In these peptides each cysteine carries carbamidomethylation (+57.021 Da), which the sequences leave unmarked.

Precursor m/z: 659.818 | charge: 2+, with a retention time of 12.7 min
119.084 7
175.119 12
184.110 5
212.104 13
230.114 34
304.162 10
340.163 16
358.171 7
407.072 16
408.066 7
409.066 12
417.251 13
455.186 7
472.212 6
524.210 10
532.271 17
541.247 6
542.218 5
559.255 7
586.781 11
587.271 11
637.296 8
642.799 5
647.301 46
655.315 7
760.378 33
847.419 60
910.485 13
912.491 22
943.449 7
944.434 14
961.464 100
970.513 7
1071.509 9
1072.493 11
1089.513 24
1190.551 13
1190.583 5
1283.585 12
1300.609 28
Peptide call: GATQNSLDDIER
Conf.: 0.99
Chemical formula: C52H87N17O23; Monoisotopic mass: 1317.6161 Da; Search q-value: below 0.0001; Precursor neutral mass: 1317.621 Da
Identified fragments:
119.084 7 unassigned
175.119 12 y1
184.110 5 unassigned
212.104 13 b3-H2O
230.114 34 b3
304.162 10 y2
340.163 16 b4-H2O
358.171 7 b4
407.072 16 unassigned
408.066 7 unassigned
409.066 12 unassigned
417.251 13 y3
455.186 7 b5-NH3
472.212 6 b5
524.210 10 unassigned
532.271 17 y4
541.247 6 unassigned
542.218 5 b6-NH3
559.255 7 b6
586.781 11 y10-H2O^2
587.271 11 y10-NH3^2
637.296 8 unassigned
642.799 5 unassigned
647.301 46 y5
655.315 7 b7-NH3
760.378 33 y6
847.419 60 y7
910.485 13 unassigned
912.491 22 unassigned
943.449 7 y8-H2O
944.434 14 y8-NH3
961.464 100 y8
970.513 7 unassigned
1071.509 9 y9-H2O
1072.493 11 y9-NH3
1089.513 24 y9
1190.551 13 y10
1190.583 5 unassigned
1283.585 12 unassigned
1300.609 28 unassigned

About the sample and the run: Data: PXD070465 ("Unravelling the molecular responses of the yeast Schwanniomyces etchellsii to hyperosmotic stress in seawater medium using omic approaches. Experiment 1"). Recorded for this sample: organism: Schwanniomyces etchellsii; strain: CECT 11406; material: yeast cells. The peptides come from proteins digested with trypsin. Note that the instrument was TripleTOF 6600+.